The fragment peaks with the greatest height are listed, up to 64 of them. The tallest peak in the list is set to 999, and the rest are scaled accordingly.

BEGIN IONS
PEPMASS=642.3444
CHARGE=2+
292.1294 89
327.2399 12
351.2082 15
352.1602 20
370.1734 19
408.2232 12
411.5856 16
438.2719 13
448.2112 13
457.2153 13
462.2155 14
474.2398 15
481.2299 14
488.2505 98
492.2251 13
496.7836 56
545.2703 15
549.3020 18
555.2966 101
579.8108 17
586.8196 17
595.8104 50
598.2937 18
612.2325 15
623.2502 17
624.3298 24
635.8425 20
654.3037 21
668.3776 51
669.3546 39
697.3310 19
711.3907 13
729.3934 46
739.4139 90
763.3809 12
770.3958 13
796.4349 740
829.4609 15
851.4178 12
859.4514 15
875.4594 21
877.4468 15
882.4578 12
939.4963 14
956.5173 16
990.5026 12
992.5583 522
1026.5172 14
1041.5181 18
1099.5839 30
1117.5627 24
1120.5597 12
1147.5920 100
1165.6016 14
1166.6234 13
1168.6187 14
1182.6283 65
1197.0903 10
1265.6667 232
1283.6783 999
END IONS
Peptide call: TWK(lac)GAIFGGFK, probability 90%
Mods: lactylation on K3
Calculated monoisotopic mass: 1282.6710 Da
Precursor mass error: +2.5 ppm
Share of listed intensity explained: 58%
Bond coverage: 8 of 10
Species: Mus musculus
Measured neutral mass: 1282.674 Da
Stretches of unproven order: W2-K3, F10-K11
Ion assignments: y3 = 351.2082; y4 = 408.2232; b3 = 488.2505; b4 = 545.2703; y5 = 555.2966; b5-H2O = 598.2937; y6 = 668.3776; b6-H2O = 711.3907; b6 = 729.3934; y7 = 739.4139; y8 = 796.4349; b9 = 990.5026; b10-NH3 = 1120.5597; y10-NH3 = 1165.6016; y10 = 1182.6283; precursor = 1283.6783

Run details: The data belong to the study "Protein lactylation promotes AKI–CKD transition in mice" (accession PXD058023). Sample organism: Mus musculus. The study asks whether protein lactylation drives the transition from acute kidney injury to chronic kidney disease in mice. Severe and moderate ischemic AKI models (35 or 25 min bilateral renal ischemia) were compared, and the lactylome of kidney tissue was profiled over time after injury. The sample: material: kidney. The proteins had been digested by trypsin. Data acquired on timsTOF Pro. Fragments with a clear isotope pattern were recalculated as singly charged ions.